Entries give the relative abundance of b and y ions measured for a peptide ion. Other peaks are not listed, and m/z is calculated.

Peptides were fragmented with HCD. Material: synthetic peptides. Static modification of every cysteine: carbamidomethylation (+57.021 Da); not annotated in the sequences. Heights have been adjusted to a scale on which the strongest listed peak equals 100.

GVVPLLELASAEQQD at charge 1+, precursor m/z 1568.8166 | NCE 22
677.27 6 y6
708.43 7 b7
748.31 20 y7
821.51 40 b8
861.39 31 y8
892.55 100 b9
979.58 50 b10
990.44 7 y9
1050.62 54 b11
1103.52 9 y10
1179.66 94 b12
1307.72 74 b13
1313.66 67 y12
1412.73 12 y13
1435.78 70 b14

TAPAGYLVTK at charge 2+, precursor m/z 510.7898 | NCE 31
147.11 4 y1
173.09 9 b2
248.16 7 y2
270.14 1 b3
341.18 1 b4
347.23 3 y3
376.22 1 y7++
424.75 100 y8++
460.27 1 y9++
460.31 2 y4
623.38 2 y5
680.40 23 y6
751.43 25 y7
848.49 22 y8
919.52 1 y9

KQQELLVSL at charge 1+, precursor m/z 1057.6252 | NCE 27
257.16 3 b2
385.22 5 b3
514.26 11 b4
627.35 28 b5
740.43 54 b6
801.47 2 y7
839.50 100 b7
926.53 23 b8
929.53 2 y8

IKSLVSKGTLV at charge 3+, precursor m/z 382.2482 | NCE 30
118.09 100 y1
221.65 1 b4++
231.17 6 y2
242.19 25 b2
271.19 1 b5++
329.22 15 b3
332.22 1 y3
378.75 1 b7++
389.24 1 y4
407.26 3 b8++
442.30 10 b4
457.79 9 b9++
514.33 2 b10++
516.33 3 y10++
517.33 3 y5
541.37 9 b5
604.37 24 y6
628.40 4 b6
703.43 2 y7
756.50 3 b7
813.52 2 b8
816.52 1 y8
914.57 9 b9

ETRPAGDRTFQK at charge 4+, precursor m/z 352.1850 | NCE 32
147.11 83 y1
275.17 11 y2
328.83 4 b9+++
340.20 26 y5++
340.51 14 y9+++
387.20 18 b3
392.55 11 y10+++
397.71 10 y6++
422.24 16 y3
426.22 100 y7++
426.23 100 y11+++
461.74 77 y8++
492.75 12 b9++
510.27 35 y9++
523.29 6 y4
566.28 20 b10++
630.31 7 b11++
851.44 28 y7
922.47 22 y8

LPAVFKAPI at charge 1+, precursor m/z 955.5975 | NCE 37
211.14 46 b2
229.15 39 y2
282.18 100 b3
300.19 10 y3
381.25 52 b4
528.32 10 b5
727.45 9 b7

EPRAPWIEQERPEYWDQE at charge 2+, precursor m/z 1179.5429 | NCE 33
227.10 2 b2
276.12 1 y2
383.20 3 b3
391.15 1 y3
454.24 2 b4
577.23 1 y4
696.85 2 b11++
737.37 1 b6
740.29 1 y5
745.38 4 b12++
809.90 3 b13++
850.46 4 b7
966.38 3 y7
979.50 2 b8
984.47 1 b15++
1041.99 25 b16++
1066.50 4 y16++
1106.02 6 b17++
1107.56 2 b9
1115.02 100 y17++
1122.49 4 y8
1236.60 2 b10
1251.53 1 y9
1379.59 2 y10
1508.63 1 y11
1621.71 1 y12
1904.84 2 y14
1975.88 2 y15

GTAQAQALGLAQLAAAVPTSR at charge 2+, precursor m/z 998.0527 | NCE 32
159.08 3 b2
175.12 5 y1
230.11 3 b3
262.15 3 y2
358.17 5 b4
429.21 8 b5
460.25 100 y4
557.27 4 b6
559.32 21 y5
628.30 6 b7
630.36 19 y6
701.39 22 y7
741.39 4 b8
772.43 22 y8
798.41 4 b9
885.52 15 y9
911.49 5 b10
982.53 2 b11
1013.57 24 y10
1084.61 46 y11
1197.69 15 y12
1254.72 78 y13
1367.80 40 y14
1438.84 28 y15
1566.90 14 y16
1637.93 10 y17

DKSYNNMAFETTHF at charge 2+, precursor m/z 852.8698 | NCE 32
166.09 1 y1
244.13 43 b2
303.15 100 y2
331.16 26 b3
404.19 26 y3
494.22 11 b4
505.24 28 y4
536.23 1 b9++
600.75 1 b10++
608.27 8 b5
634.28 25 y5
651.28 1 b11++
722.31 7 b6
770.33 5 b13++
781.35 35 y6
795.36 10 y13++
852.39 45 y7
853.35 51 b7
924.39 8 b8
983.43 21 y8
1071.46 5 b9
1097.47 20 y9
1200.50 6 b10
1211.52 25 y10
1301.55 3 b11
1374.58 15 y11
1402.59 6 b12
1461.61 23 y12

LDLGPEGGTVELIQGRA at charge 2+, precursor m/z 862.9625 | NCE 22
229.12 6 b2
246.16 3 y2
303.18 35 y3
342.20 6 b3
399.22 14 b4
431.24 59 y4
496.28 2 b5
544.32 26 y5
615.33 1 y12++
625.32 16 b6
657.40 19 y6
663.85 99 y13++
682.34 9 b7
692.36 91 y14++
739.36 6 b8
748.91 100 y15++
786.45 27 y7
806.42 9 y16++
818.44 17 b16++
840.41 8 b9
885.52 14 y8
939.48 8 b10
986.56 10 y9
1043.58 16 y10
1068.52 7 b11
1100.61 26 y11
1181.60 8 b12
1229.65 2 y12
1294.69 12 b13
1326.70 16 y13
1383.72 9 y14
1422.75 7 b14
1479.77 1 b15
1496.81 1 y15

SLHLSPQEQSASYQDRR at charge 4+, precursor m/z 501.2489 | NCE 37
166.11 20 y2++
175.12 42 y1
201.12 8 b2
223.63 2 y3++
269.65 3 b5++
287.66 2 y4++
318.18 15 b6++
331.22 52 y2
338.18 94 b3
369.19 10 y5++
382.21 5 b7++
412.70 30 y6++
446.25 3 y3
446.73 4 b8++
448.22 36 y7++
451.27 38 b4
488.90 1 y12+++
491.74 100 y8++
538.30 87 b5
555.77 47 y9++
574.31 3 y4
620.29 46 y10++
635.35 7 b6
684.32 5 y11++
732.84 1 y12++
737.37 1 y5
763.41 10 b7
824.40 2 y6
892.45 3 b8
895.44 1 y7

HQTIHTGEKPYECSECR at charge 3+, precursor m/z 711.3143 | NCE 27
266.12 51 b2
335.15 20 y2
367.17 6 b3
452.72 16 b8++
480.26 12 b4
516.76 84 b9++
550.71 50 y8++
565.29 9 b10++
614.76 11 y9++
617.32 9 b5
646.82 10 b11++
679.28 4 y10++
707.79 10 y11++
718.36 6 b6
758.31 20 y12++
826.84 27 y13++
840.30 14 y6
883.39 11 y14++
899.40 12 b15++
904.43 15 b8
933.91 100 y15++
997.94 45 y16++
1003.36 8 y7
1032.52 16 b9
1100.41 84 y8
1414.57 3 y11

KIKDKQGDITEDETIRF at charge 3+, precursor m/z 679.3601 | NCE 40
166.09 29 y1
242.19 23 b2
307.21 4 b5++
322.19 32 y2
370.28 6 b3
371.23 10 b6++
399.75 3 b7++
435.27 28 y3
457.26 21 b8++
485.31 13 b4
536.32 54 y4
665.36 100 y5
741.46 4 b6
780.39 88 y6
798.48 5 b7
897.95 6 y15++
909.43 66 y7
913.51 16 b8
1010.48 96 y8
1123.56 29 y9
1238.59 6 y10
1295.61 22 y11
1423.67 4 y12

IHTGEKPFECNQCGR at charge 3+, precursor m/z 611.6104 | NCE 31
175.12 5 y1
232.14 5 y2
251.15 86 b2
352.20 8 b3
392.17 8 y3
397.66 3 y6++
520.23 11 y4
538.26 3 b5
584.24 18 y9++
600.28 6 b10++
634.27 15 y5
648.28 18 y10++
712.81 3 y11++
721.33 3 b12++
741.32 25 y12++
791.84 100 y13++
794.30 26 y6
860.37 3 y14++
923.35 16 y7
1070.41 10 y8
1167.47 81 y9